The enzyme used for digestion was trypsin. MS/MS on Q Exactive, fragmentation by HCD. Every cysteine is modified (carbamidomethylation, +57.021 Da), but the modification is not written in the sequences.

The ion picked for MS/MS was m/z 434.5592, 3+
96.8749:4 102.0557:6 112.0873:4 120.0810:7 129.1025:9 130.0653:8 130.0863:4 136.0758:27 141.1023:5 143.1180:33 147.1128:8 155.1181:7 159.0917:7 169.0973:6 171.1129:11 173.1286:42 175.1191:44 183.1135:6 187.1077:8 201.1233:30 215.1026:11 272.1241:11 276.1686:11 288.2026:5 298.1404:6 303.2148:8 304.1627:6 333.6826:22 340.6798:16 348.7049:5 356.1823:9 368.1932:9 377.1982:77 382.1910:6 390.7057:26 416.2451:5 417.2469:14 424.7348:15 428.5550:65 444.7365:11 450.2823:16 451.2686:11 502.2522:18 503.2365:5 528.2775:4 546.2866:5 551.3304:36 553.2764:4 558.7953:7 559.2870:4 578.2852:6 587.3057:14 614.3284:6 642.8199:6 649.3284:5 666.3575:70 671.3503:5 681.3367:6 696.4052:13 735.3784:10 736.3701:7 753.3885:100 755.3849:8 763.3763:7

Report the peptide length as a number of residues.
10 residues in total.

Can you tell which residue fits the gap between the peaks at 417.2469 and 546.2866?
A difference of 129.0397 is observed; it matches glutamate (E), residue mass 129.0426.

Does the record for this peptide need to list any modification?
No.

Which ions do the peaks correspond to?
175.12 → y1 +R
304.16 → y2 +E
417.25 → y3 +L
546.29 → y4 +E
444.74 → y6 2+ +RW
502.25 → y7 2+ +D
558.80 → y8 2+ +L
587.31 → y9 2+ +G
528.28 → y4-H2O
553.28 → b5-NH3
428.56 → prec-H2O 3+
102.06 → imm E
112.09 → imm R-NH3
159.09 → imm W

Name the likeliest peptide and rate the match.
{"QGLDRWELER": "99%"}

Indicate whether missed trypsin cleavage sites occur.
1, C-terminal to R5.

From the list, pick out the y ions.
y1, y2, y3, y4, y6, y7, y8 and y9.

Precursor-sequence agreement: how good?
A theoretical m/z of 434.5581 puts the error at +2.6 ppm.

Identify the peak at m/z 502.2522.
The ion observed at m/z 502.2522 is y7 2+. It represents the last 7 residues (DRWELER), charge 2+.